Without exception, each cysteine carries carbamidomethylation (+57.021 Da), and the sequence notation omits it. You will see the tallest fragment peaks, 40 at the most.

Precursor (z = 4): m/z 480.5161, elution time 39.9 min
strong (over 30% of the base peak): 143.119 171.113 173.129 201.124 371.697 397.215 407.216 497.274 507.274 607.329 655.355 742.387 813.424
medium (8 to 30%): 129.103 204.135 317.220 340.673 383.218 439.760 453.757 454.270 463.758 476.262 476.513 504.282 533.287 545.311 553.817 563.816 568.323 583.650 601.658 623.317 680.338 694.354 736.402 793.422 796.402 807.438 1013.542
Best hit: VADKHELLSLASSNHLGK
Assignment confidence: secure, 99%
Mods: none
Molecular formula: C83H139N25O27
Theoretical neutral mass: 1918.0272 Da
Precursor mass error: +4.2 ppm
Share of listed intensity explained: 85%
Bonds covered: 13 of 17
Source protein: Eukaryotic translation initiation factor 3 subunit H (EIF3H, O15372)
Position in protein: 224-241
Observed mass: 1918.035 Da
Residues whose order the peaks leave open: K4-E6, N14-H15, G17-K18
Peaks accounted for: [(742.387, "y7"), (813.424, "y8"), (173.129, "internal LS-28"), (607.329, "y17^3"), (507.274, "y10^2"), (143.119, "a2"), (407.216, "y8^2"), (397.215, "b7^2"), (655.355, "y6"), (201.124, "internal LS"), (497.274, "b9^2"), (371.697, "y7^2"), (171.113, "b2"), (204.135, "y2"), (453.757, "b8^2"), (583.650, "y16^3"), (793.422, "b7"), (680.338, "b6"), (476.262, "parent-17^4"), (129.103, "y1-18"), (340.673, "b6^2"), (463.758, "y9^2"), (317.220, "y3"), (563.816, "y11^2"), (476.513, "parent-17^4 M+1"), (533.287, "b5-18"), (553.817, "b10^2"), (1013.542, "y10"), (568.323, "y5"), (796.402, "y8-17"), (545.311, "y15^3")]

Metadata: The sample was taken from Homo sapiens. Fragmentation technique: HCD.